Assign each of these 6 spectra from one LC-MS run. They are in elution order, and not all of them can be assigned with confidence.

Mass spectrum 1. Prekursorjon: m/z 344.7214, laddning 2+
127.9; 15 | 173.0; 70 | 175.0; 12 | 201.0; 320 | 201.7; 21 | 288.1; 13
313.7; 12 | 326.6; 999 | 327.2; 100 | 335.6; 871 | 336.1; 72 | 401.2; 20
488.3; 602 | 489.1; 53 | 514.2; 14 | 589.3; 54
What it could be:
  AKVTAAK [25%]
  something else [75%]
Annotated peaks:
201.0 b4^2 or y2-17
335.6 precursor-18^2

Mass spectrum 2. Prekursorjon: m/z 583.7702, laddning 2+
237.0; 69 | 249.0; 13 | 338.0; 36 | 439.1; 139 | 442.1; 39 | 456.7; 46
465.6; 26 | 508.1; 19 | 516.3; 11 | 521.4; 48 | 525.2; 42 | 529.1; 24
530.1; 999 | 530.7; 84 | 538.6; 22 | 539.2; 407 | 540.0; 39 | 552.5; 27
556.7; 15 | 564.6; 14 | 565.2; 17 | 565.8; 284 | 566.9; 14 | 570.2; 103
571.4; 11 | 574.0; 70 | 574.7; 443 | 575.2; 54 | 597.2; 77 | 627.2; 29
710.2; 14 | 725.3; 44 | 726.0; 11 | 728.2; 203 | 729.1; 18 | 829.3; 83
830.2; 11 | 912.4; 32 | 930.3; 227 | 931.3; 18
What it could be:
  QEPSQGTTTFA [99%]
Calculated monoisotopic mass: 1165.5251 Da | Bond coverage: 6 of 10 | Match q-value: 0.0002 | Taxon: Homo sapiens
Annotated peaks:
237.0 y2
439.1 y4
442.1 b4
570.2 b5
571.4 b5 13C
574.7 precursor-18^2
597.2 y6
627.2 b6
710.2 b7-18
725.3 y7
728.2 b7
729.1 b7 13C
829.3 b8
830.2 b8 13C
912.4 b9-18
930.3 b9
931.3 b9 13C

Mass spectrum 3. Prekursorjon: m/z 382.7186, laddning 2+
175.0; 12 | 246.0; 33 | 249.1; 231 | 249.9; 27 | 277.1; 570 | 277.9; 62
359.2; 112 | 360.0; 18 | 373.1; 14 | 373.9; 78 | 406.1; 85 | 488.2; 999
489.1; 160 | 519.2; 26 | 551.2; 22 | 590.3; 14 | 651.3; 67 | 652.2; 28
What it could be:
  TGSKPFK [20%]
  RPGHAAR [5%]
  something else [75%]
Annotated peaks for the leading candidate:
246.0 b3
277.1 y2-17
373.1 y3-18
519.2 y4

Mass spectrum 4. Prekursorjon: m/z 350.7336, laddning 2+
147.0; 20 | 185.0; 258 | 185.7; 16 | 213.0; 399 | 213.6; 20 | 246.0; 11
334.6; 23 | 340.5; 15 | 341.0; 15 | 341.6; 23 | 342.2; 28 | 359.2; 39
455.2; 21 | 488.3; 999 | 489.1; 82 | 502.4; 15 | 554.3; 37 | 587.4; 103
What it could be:
  LLAATVL [45%]
  something else [55%]
Annotated peaks:
213.0 y2-18
341.6 precursor-18^2
587.4 y6

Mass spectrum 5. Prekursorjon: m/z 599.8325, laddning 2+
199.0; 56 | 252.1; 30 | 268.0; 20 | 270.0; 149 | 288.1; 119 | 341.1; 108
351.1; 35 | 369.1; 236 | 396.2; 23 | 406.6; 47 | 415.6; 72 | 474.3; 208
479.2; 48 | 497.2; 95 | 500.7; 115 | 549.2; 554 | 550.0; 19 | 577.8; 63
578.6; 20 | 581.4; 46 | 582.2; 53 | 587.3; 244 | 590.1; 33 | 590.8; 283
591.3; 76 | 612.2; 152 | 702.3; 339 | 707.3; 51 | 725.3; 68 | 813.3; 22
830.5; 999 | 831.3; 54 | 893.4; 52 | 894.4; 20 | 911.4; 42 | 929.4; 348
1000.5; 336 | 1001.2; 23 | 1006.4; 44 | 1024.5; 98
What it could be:
  TPAVQDLWLR [99%]
Calculated monoisotopic mass: 1197.6506 Da | Bond coverage: 9 of 9 | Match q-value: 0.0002
Annotated peaks:
199.0 b2
252.1 b3-18
270.0 b3
288.1 y2
341.1 a4
351.1 b4-18
369.1 b4
415.6 y6^2
474.3 y3
479.2 b5-18
497.2 b5
500.7 y8^2
549.2 y9^2
587.3 y4
590.8 precursor-18^2
612.2 b6
702.3 y5
707.3 b7-18
725.3 b7
813.3 y6-17
830.5 y6
831.3 y6 13C
893.4 b8-18
929.4 y7
1000.5 y8
1006.4 b9-18
1024.5 b9

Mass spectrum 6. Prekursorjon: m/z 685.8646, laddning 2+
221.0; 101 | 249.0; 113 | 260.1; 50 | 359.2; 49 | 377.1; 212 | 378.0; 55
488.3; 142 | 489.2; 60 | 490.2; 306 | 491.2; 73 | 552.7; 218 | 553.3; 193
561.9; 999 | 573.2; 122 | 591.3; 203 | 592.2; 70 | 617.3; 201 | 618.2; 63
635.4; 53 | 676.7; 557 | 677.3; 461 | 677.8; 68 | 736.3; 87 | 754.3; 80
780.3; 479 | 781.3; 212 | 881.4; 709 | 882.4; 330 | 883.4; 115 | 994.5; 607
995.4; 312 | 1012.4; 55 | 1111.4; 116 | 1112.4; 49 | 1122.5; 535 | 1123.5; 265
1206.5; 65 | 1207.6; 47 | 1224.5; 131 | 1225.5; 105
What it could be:
  TFQLTYEEVLK [99%]
Calculated monoisotopic mass: 1369.7129 Da | Bond coverage: 10 of 10 | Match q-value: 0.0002 | Taxon: Homo sapiens
Annotated peaks:
221.0 a2
249.0 b2
260.1 y2
377.1 b3
378.0 b3 13C
488.3 y4
489.2 y4 13C
490.2 b4
491.2 b4 13C
552.7 y9-18^2
561.9 y9^2
573.2 b5-18
591.3 b5
592.2 b5 13C
617.3 y5
618.2 y5 13C
635.4 y10^2
676.7 precursor-18^2
736.3 b6-18
754.3 b6
780.3 y6
781.3 y6 13C
881.4 y7
882.4 y7 13C
883.4 b7
994.5 y8
995.4 y8 13C
1012.4 b8
1111.4 b9
1112.4 b9 13C
1122.5 y9
1123.5 y9 13C
1206.5 b10-18
1224.5 b10
1225.5 b10 13C

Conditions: The material is from Homo sapiens. The study asks which serum proteins travel with IgA1 in circulating immune complexes in IgA nephropathy. Serum IgA1 from patients and healthy controls was purified and separated by size exclusion chromatography into three molecular forms: immune complexes, polymeric IgA1 and monomeric IgA1. Each form was proteolytically digested and its proteome profiled by LC-MS. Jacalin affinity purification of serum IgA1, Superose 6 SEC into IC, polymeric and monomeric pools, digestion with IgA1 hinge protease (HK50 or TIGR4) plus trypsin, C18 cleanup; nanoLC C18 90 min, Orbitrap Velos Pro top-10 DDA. The sample: material: blood serum; extract: monomeric IgA1 fraction. The sample was digested using trypsin. Instrument | LTQ Orbitrap Velos. MS2 resolution: low (0.5 m/z tolerance).